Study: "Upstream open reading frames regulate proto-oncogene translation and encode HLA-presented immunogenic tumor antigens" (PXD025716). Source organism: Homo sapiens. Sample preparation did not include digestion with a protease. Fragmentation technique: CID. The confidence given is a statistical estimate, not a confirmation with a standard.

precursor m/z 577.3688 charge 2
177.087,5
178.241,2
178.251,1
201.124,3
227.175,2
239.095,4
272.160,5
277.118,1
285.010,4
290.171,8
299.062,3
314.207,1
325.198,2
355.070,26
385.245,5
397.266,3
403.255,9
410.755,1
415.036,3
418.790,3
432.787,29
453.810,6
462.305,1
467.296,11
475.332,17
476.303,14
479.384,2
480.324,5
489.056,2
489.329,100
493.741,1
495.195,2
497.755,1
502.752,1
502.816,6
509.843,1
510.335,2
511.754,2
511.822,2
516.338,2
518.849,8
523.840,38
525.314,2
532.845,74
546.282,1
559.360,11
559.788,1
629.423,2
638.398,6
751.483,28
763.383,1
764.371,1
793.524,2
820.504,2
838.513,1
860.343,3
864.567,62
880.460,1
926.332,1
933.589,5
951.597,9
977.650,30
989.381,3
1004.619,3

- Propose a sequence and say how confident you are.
  APRTVLLLLSA (very high, 99%)

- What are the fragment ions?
  177.087 y2+, 290.171 y3+, 403.255 y4+, 516.338 y5+, 629.423 y6+, 325.198 b3+, 525.314 b5+, 638.398 b6+, 751.483 b7+, 864.567 b8+, 432.787 b8++, 977.650 b9+, 489.329 b9++, 532.845 b10++, 272.160 y3-H2O+, 385.245 y4-H2O+, 480.324 b9-H2O++, 523.840 b10-H2O++, 201.124 internal TV, 227.175 internal LL, 314.207 internal TVL

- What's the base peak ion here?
  The ion at m/z 489.329 is b9++, corresponding to the first 9 residues (APRTVLLLL), charge 2+.

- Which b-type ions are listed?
  b3, b5, b6, b7, b8, b9 and b10.

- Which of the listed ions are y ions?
  y2, y3, y4, y5 and y6.